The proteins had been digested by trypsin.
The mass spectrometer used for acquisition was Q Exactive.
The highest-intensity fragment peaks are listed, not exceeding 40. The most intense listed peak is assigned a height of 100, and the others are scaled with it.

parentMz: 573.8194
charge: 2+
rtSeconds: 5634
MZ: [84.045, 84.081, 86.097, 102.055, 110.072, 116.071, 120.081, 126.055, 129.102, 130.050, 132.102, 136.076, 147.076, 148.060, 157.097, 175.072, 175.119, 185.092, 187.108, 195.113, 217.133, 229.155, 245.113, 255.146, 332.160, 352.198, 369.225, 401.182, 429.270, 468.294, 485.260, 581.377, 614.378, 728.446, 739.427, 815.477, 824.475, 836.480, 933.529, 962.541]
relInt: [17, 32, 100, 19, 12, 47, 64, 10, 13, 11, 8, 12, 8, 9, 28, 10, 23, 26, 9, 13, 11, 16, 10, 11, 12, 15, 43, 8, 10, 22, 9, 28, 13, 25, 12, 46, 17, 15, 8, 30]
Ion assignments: 175.119 = y1 +R | 369.225 = y3 +PP | 468.294 = y4 +V | 581.377 = y5 +L | 728.446 = y6 +F | 815.477 = y7 +S | 962.541 = y8 +F | 185.092 = b2 +SP | 332.160 = b3 +F | 255.146 = y2-17 | 352.198 = y3-17 | 401.182 = b4-18 | 157.097 = a2 | 195.113 = int(PP) | 86.097 = imm. L/I | 120.081 = imm. F
Sequences that fit:
* SPFSFLVPPR - 0.99
Modified residues: none; Calculated mass: 1145.6233 Da; Backbone bonds with an ion: 7 of 9; Measured neutral mass: 1145.624 Da; Termini: one end was not made by the enzyme; Order not fixed by the main ion series: S1-P2